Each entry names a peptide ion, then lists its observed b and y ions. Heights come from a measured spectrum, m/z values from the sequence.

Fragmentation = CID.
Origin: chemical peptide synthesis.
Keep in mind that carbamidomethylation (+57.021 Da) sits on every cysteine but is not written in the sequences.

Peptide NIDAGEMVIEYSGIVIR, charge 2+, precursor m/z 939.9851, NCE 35
288.203 / 6 y(2); 343.161 / 5 b(3);
387.271 / 36 y(3); 414.198 / 5 b(4);
471.220 / 3 b(5); 500.355 / 12 y(4);
525.303 / 1 y(9)^2; 557.377 / 68 y(5);
600.262 / 11 b(6); 640.358 / 1 y(11)^2;
644.409 / 54 y(6); 731.303 / 19 b(7);
733.390 / 1 y(13)^2; 807.472 / 73 y(7);
826.422 / 11 y(15)^2; 830.371 / 63 b(8);
936.515 / 1 y(8); 943.455 / 2 b(9);
1049.599 / 100 y(9); 1072.498 / 37 b(10);
1148.667 / 38 y(10); 1235.561 / 32 b(11);
1279.708 / 36 y(11); 1322.593 / 46 b(12);
1379.615 / 8 b(13); 1408.750 / 6 y(12);
1465.772 / 19 y(13); 1492.699 / 40 b(14);
1536.809 / 7 y(14); 1591.767 / 13 b(15);
1651.836 / 9 y(15); 1704.851 / 12 b(16)

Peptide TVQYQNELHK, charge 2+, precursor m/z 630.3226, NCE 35
201.123 / 12 b(2); 284.172 / 15 y(2);
320.674 / 1 y(5)^2; 329.182 / 20 b(3);
384.704 / 7 y(6)^2; 397.256 / 13 y(3);
466.235 / 6 y(7)^2; 492.245 / 8 b(4);
526.298 / 10 y(4); 530.265 / 100 y(8)^2;
579.799 / 8 y(9)^2; 640.341 / 24 y(5);
734.347 / 3 b(6); 768.400 / 26 y(6);
863.389 / 5 b(7); 931.463 / 88 y(7);
976.473 / 4 b(8); 1059.522 / 64 y(8);
1113.532 / 48 b(9)

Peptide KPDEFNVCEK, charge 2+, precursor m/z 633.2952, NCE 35
226.155 / 19 b(2); 276.155 / 5 y(2);
309.150 / 1 b(5)^2; 325.152 / 1 y(5)^2;
341.182 / 14 b(3); 366.172 / 1 b(6)^2;
398.687 / 1 y(6)^2; 415.706 / 1 b(7)^2;
436.186 / 25 y(3); 463.208 / 1 y(7)^2;
470.225 / 8 b(4); 495.721 / 1 b(8)^2;
520.721 / 1 y(8)^2; 535.254 / 7 y(4);
560.242 / 4 b(9)^2; 569.248 / 60 y(9)^2;
617.293 / 6 b(5); 649.297 / 11 y(5);
731.336 / 5 b(6); 796.366 / 28 y(6);
830.404 / 21 b(7); 925.408 / 54 y(7);
990.435 / 16 b(8); 1040.435 / 77 y(8);
1119.478 / 27 b(9); 1137.488 / 100 y(9)

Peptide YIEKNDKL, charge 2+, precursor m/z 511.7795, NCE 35
245.137 / 1 y(4)^2; 260.197 / 14 y(2);
277.155 / 52 b(2); 309.184 / 2 y(5)^2;
373.706 / 5 y(6)^2; 375.224 / 3 y(3);
382.185 / 1 b(6)^2; 406.197 / 11 b(3);
430.248 / 11 y(7)^2; 446.232 / 58 b(7)^2;
489.267 / 22 y(4); 534.292 / 3 b(4);
617.362 / 21 y(5); 648.335 / 5 b(5);
746.404 / 100 y(6); 763.362 / 33 b(6);
859.488 / 5 y(7); 891.457 / 11 b(7)

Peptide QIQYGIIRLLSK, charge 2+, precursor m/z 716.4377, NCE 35
234.145 / 14 y(2); 242.150 / 5 b(2);
347.229 / 10 y(3); 365.253 / 6 y(6)^2;
370.208 / 11 b(3); 450.305 / 2 y(8)^2;
460.313 / 15 y(4); 531.837 / 8 y(9)^2;
533.272 / 12 b(4); 543.327 / 13 b(9)^2;
595.866 / 41 y(10)^2; 599.869 / 7 b(10)^2;
616.414 / 39 y(5); 643.385 / 56 b(11)^2;
652.408 / 100 y(11)^2; 703.377 / 15 b(6);
729.498 / 42 y(6); 816.461 / 11 b(7);
842.582 / 13 y(7); 899.604 / 52 y(8);
972.562 / 11 b(8); 1062.667 / 44 y(9);
1085.647 / 9 b(9); 1190.726 / 44 y(10);
1198.731 / 39 b(10); 1285.763 / 19 b(11);
1303.810 / 10 y(11)

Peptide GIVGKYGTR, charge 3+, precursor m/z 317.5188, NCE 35
138.587 / 1 y(2)^2; 167.098 / 1 y(3)^2;
171.113 / 23 b(2); 175.119 / 1 y(1);
228.152 / 1 b(5)^2; 248.629 / 1 y(4)^2;
270.181 / 5 b(3); 276.167 / 1 y(2);
309.684 / 1 b(6)^2; 327.203 / 1 b(4);
333.188 / 1 y(3); 338.195 / 1 b(7)^2;
341.188 / 39 y(6)^2; 388.719 / 1 b(8)^2;
390.722 / 100 y(7)^2; 447.264 / 1 y(8)^2;
455.298 / 1 b(5); 496.251 / 1 y(4);
618.361 / 1 b(6); 624.346 / 1 y(5);
681.368 / 1 y(6)

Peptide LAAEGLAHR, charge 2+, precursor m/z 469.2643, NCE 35
175.119 / 8 y(1); 185.128 / 21 b(2);
248.653 / 1 y(4)^2; 256.166 / 11 b(3);
277.164 / 6 y(5)^2; 312.178 / 15 y(2);
341.685 / 5 y(6)^2; 377.204 / 100 y(7)^2;
382.208 / 1 b(8)^2; 383.215 / 35 y(3);
385.208 / 11 b(4); 412.722 / 53 y(8)^2;
442.230 / 4 b(5); 496.299 / 12 y(4);
553.320 / 74 y(5); 555.314 / 7 b(6);
626.351 / 3 b(7); 682.363 / 30 y(6);
753.400 / 58 y(7); 763.410 / 10 b(8);
824.437 / 6 y(8)

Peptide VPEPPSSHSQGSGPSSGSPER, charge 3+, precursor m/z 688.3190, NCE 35
197.128 / 3 b(2); 244.627 / 1 y(4)^2;
304.162 / 1 y(2); 326.171 / 34 b(3);
401.214 / 14 y(3); 408.696 / 39 y(8)^2;
416.203 / 3 b(8)^2; 423.224 / 2 b(4);
437.207 / 14 y(9)^2; 459.719 / 6 b(9)^2;
480.723 / 2 y(10)^2; 488.246 / 11 y(4);
509.233 / 7 y(11)^2; 523.749 / 22 b(10)^2;
545.268 / 38 y(5); 552.259 / 13 b(11)^2;
573.263 / 4 y(12)^2; 595.775 / 13 b(12)^2;
616.779 / 24 y(13)^2; 624.286 / 34 b(13)^2;
632.300 / 31 y(6); 672.813 / 8 b(14)^2;
694.341 / 1 b(7); 719.332 / 17 y(7);
759.845 / 5 b(16)^2; 772.340 / 9 y(16)^2;
788.355 / 6 b(17)^2; 816.385 / 59 y(8);
820.867 / 51 y(17)^2; 831.400 / 22 b(8);
831.871 / 22 b(18)^2; 873.406 / 41 y(9);
880.398 / 1 b(19)^2; 918.432 / 7 b(9);
933.914 / 100 y(19)^2; 944.919 / 12 b(20)^2;
960.438 / 18 y(10); 1017.460 / 37 y(11);
1046.490 / 2 b(10); 1103.512 / 2 b(11);
1145.518 / 6 y(12); 1190.544 / 3 b(12);
1232.550 / 8 y(13); 1247.565 / 7 b(13);
1344.618 / 1 b(14); 1369.609 / 1 y(14);
1543.673 / 1 y(16); 1662.735 / 1 b(18)

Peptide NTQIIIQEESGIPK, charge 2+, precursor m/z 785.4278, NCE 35
244.166 / 35 y(2); 344.156 / 6 b(3);
357.250 / 7 y(3); 380.198 / 1 y(7)^2;
414.271 / 6 y(4); 444.227 / 1 y(8)^2;
457.241 / 15 b(4); 501.303 / 8 y(5);
557.311 / 1 y(10)^2; 570.325 / 15 b(5);
613.853 / 1 y(11)^2; 630.346 / 7 y(6);
683.409 / 13 b(6); 728.406 / 1 y(13)^2;
759.388 / 17 y(7); 811.467 / 4 b(7);
887.447 / 21 y(8); 940.510 / 4 b(8);
1000.531 / 27 y(9); 1069.552 / 7 b(9);
1113.615 / 27 y(10); 1156.584 / 6 b(10);
1213.606 / 9 b(11); 1226.699 / 9 y(11);
1326.690 / 100 b(12); 1354.758 / 4 y(12);
1423.743 / 1 b(13)

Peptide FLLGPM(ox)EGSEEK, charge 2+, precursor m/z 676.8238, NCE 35
261.160 / 16 b(2); 276.155 / 2 y(2);
339.651 / 1 y(6)^2; 374.244 / 7 b(3);
405.198 / 1 y(3); 413.168 / 1 y(7)^2;
431.265 / 3 b(4); 461.695 / 9 y(8)^2;
490.205 / 7 y(9)^2; 492.230 / 1 y(4);
528.318 / 1 b(5); 546.747 / 100 y(10)^2;
549.251 / 4 y(5); 603.290 / 4 y(11)^2;
678.294 / 1 y(6); 804.396 / 2 b(7);
825.329 / 1 y(7); 861.417 / 1 b(8);
922.382 / 19 y(8); 948.450 / 1 b(9);
979.404 / 59 y(9); 1077.492 / 3 b(10);
1092.488 / 20 y(10); 1205.572 / 2 y(11);
1206.535 / 3 b(11)

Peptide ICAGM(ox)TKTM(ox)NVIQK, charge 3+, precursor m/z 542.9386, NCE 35
244.166 / 1 y(4)^2; 274.122 / 11 b(2);
275.171 / 2 y(2); 301.187 / 1 y(5)^2;
345.159 / 2 b(3); 388.255 / 1 y(3);
389.683 / 1 b(7)^2; 402.181 / 1 b(4);
425.229 / 1 y(7)^2; 487.324 / 1 y(4);
489.276 / 1 y(8)^2; 513.724 / 1 b(9)^2;
549.216 / 1 b(5); 570.746 / 1 b(10)^2;
601.367 / 1 y(5); 613.318 / 1 y(10)^2;
620.280 / 1 b(11)^2; 641.828 / 10 y(11)^2;
650.264 / 1 b(6); 676.822 / 1 b(12)^2;
677.347 / 100 y(12)^2; 740.852 / 1 b(13)^2;
748.402 / 2 y(6); 757.362 / 36 y(13)^2;
778.359 / 1 b(7); 849.450 / 2 y(7);
879.406 / 1 b(8); 977.545 / 1 y(8);
1026.442 / 1 b(9); 1078.593 / 1 y(9);
1225.628 / 1 y(10); 1239.553 / 1 b(11);
1352.637 / 1 b(12)